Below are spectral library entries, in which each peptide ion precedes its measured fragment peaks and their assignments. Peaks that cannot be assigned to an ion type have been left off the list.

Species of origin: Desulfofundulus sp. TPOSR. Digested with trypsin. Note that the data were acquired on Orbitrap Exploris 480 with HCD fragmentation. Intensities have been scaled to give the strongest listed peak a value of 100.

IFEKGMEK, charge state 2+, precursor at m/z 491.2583
101.108 [1] <immonium K> | 102.056 [2] <immonium E> | 120.081 [36] <immonium F> | 129.103 [31] <y1-H2O> | 130.087 [15] <y1-NH3>
147.113 [23] <y1> | 189.069 [2] <internal GM> | 233.166 [59] <a2> | 249.124 [5] <internal FE-CO> | 258.146 [8] <y2-H2O>
261.161 [19] <b2> | 276.157 [5] <y2> | 277.120 [6] <internal FE> | 296.661 [1] <y5²⁺> | 297.157 [1] <internal EKG-H2O>
315.168 [1] <internal EKG> | 317.166 [1] <internal KGM> | 318.115 [2] <internal GME> | 352.176 [4] <y6-H2O²⁺> | 361.182 [3] <y6²⁺>
390.206 [2] <b3> | 405.215 [1] <internal FEK> | 425.710 [1] <y7-H2O²⁺> | 434.717 [59] <y7²⁺> | 446.210 [8] <y4-H2O>
462.237 [3] <internal FEKG> | 464.219 [30] <y4> | 482.252 [3] <precursor-H2O²⁺> | 482.758 [3] <precursor-H2O²⁺ M+1> | 574.301 [4] <y5-H2O>
592.315 [38] <y5> | 703.347 [19] <y6-H2O> | 706.366 [3] <b6> | 721.358 [86] <y6> | 835.401 [6] <b7>
850.418 [8] <y7-H2O> | 868.427 [100] <y7>
Confidence: 0.99

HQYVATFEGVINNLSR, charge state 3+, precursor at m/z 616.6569
102.055 [31] <immonium E> | 110.072 [9] <immonium H> | 120.081 [100] <immonium F> | 136.077 [23] <immonium Y> | 175.120 [20] <y1>
262.153 [8] <y2> | 266.127 [9] <b2> | 429.195 [8] <b3> | 489.280 [17] <y4> | 528.261 [14] <b4>
599.298 [23] <b5> | 603.325 [64] <y5> | 682.333 [42] <b6-H2O> | 700.346 [25] <b6> | 716.409 [70] <y6>
829.397 [9] <b7-H2O> | 847.411 [18] <b7> | 872.496 [47] <y8> | 1001.537 [10] <y9> | 1033.482 [9] <b9>
Confidence: 0.99